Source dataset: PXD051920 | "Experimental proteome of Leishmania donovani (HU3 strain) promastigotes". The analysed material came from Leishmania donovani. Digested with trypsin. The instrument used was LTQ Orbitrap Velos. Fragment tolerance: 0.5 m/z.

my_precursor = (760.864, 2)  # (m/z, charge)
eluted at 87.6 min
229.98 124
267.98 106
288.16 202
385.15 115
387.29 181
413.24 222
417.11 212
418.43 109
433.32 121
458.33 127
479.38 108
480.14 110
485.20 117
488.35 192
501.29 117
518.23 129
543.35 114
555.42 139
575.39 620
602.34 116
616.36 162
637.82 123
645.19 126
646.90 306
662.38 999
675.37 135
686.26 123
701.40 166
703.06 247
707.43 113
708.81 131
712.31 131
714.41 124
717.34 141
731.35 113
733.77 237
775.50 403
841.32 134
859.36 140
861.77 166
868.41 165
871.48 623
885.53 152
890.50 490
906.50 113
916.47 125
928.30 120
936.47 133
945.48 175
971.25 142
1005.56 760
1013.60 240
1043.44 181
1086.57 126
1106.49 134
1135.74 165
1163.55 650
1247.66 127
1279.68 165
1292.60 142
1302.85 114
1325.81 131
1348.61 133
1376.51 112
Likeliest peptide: EVEGTDDLSSAELR
Probability correct: 0.99
Modified residues: none
Elemental formula: C61H101N17O28
Explained intensity: 42%
Backbone bonds with an ion: 10 of 13
Matched peaks:
288.16 y2+
488.35 y4+
575.39 y5+
662.38 y6+
775.50 y7+
890.50 y8+
1005.56 y9+
1106.49 y10+
1163.55 y11+
1292.60 y12+
646.90 y12++
859.36 b8+
841.32 b8-H2O+
1086.57 b11-H2O+
387.29 a4+